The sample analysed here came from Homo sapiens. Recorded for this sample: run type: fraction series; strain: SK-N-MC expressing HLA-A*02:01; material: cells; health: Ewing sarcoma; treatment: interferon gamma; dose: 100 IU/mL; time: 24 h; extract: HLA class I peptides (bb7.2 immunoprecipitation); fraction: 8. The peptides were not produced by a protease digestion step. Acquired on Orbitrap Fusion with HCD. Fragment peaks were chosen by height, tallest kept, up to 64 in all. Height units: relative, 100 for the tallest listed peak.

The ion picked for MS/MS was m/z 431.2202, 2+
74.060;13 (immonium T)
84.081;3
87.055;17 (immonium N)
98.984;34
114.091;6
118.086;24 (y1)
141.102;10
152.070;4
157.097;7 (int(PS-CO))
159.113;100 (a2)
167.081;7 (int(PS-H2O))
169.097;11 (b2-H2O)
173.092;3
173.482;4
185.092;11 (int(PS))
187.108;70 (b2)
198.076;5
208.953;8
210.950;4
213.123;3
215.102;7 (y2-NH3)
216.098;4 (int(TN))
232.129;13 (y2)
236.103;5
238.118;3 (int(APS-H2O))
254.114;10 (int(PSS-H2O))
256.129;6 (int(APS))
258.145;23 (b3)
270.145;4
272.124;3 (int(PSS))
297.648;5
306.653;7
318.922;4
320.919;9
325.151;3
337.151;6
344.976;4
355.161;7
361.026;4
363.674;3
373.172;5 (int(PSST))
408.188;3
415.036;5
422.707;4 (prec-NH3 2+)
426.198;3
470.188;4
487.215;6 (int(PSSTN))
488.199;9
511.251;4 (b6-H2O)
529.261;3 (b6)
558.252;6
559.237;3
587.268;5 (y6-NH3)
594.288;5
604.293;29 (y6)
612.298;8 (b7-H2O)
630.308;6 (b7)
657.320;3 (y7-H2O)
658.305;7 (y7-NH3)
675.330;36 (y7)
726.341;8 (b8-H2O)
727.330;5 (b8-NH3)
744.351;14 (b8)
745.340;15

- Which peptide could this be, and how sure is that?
  SVAPSSTNV
Match probability: 0.99

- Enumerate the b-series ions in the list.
  b2, b3, b6, b7 and b8.

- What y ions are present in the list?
  y1, y2, y6 and y7.

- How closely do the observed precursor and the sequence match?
  By calculation the m/z is 431.2193, which means an error of +2.2 ppm.